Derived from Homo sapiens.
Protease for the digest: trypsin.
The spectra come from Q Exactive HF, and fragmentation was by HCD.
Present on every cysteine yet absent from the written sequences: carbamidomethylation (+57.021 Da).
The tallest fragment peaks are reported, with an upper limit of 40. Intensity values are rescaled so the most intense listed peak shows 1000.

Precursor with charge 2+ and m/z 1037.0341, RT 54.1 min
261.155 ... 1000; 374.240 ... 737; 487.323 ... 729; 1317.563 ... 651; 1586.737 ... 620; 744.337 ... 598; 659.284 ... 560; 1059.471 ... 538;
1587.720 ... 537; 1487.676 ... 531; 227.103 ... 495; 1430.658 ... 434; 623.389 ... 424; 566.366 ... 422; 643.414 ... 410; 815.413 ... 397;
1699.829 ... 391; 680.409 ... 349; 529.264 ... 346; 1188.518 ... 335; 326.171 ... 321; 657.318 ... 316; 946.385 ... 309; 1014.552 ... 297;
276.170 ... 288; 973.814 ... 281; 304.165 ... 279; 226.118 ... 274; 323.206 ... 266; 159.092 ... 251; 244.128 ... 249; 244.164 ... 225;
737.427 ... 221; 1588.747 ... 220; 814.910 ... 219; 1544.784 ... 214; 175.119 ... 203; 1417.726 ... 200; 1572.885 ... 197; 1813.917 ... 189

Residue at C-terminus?
Lysine (K).

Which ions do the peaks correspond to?
y(2) at 261.16; y(3) at 374.24; y(4) at 487.32; y(6) at 643.41; y(13) at 1544.78; b(5) at 529.26; b(6) at 657.32; b(8) at 946.39; b(9) at 1059.47; b(10) at 1188.52; b(11) at 1317.56; b(11)++ at 659.28; b(12) at 1430.66; b(13) at 1487.68; b(13)++ at 744.34; b(14) at 1586.74; b(15) at 1699.83; y(2)-NH3 at 244.13

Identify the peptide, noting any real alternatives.
KGDEVQCEIEELGVIINK [confident, 99%]

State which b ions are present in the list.
b5, b6, b8, b9, b10, b11, b12, b13, b14 and b15.

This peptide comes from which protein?
Oxaloacetate tautomerase FAHD2B, mitochondrial (FAHD2B, Q6P2I3), residues 295 to 312 (shared; other genes: 1).

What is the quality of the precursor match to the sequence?
With a calculated m/z of 1037.0303, the error comes to +3.7 ppm.